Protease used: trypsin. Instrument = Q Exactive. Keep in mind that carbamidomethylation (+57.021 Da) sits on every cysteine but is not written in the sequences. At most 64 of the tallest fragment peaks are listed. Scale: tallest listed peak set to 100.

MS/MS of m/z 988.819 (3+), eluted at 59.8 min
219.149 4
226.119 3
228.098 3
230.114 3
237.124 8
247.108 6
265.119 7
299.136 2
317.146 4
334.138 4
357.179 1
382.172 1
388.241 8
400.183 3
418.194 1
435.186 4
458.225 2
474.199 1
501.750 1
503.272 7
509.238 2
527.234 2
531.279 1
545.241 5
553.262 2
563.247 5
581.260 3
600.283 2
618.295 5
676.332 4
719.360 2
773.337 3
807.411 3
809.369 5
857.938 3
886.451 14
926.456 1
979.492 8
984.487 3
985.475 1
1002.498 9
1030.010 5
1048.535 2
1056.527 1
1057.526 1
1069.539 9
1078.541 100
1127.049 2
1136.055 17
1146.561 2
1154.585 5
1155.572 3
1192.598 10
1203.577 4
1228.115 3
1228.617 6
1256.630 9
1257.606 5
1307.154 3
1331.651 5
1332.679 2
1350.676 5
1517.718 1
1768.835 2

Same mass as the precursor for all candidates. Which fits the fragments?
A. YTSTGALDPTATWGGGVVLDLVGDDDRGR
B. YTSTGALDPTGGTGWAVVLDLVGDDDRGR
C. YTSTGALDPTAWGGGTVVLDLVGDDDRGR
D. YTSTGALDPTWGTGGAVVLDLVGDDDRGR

D, i.e. YTSTGALDPTWGTGGAVVLDLVGDDDRGR.

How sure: secure
Fragment assignments: int TGA at 230.114 | a2 at 237.124 | b2-H2O at 247.108 | b2 at 265.119 | int STGA at 317.146 | b3-H2O at 334.138 | int GALD at 357.179 | y3 at 388.241 | b4-H2O at 435.186 | y9²⁺ at 501.750 | y4 at 503.272 | a6 at 553.262 | b6-H2O at 563.247 | b6 at 581.260 | y5-H2O at 600.283 | y5 at 618.295 | b7-H2O at 676.332 | y16²⁺ at 807.411 | b8 at 809.369 | y17²⁺ at 857.938 | y18²⁺ at 886.451 | y19²⁺ at 979.492 | y9-H2O at 984.487 | y9-NH3 at 985.475 | y9 at 1002.498 | y20²⁺ at 1030.010 | y21-H2O²⁺ at 1069.539 | y21²⁺ at 1078.541 | y22-H2O²⁺ at 1127.049 | y22²⁺ at 1136.055 | y23²⁺ at 1192.598 | y24²⁺ at 1228.115 | y24²⁺ M+1 at 1228.617 | y25²⁺ at 1256.630 | y26²⁺ at 1307.154 | y27²⁺ at 1350.676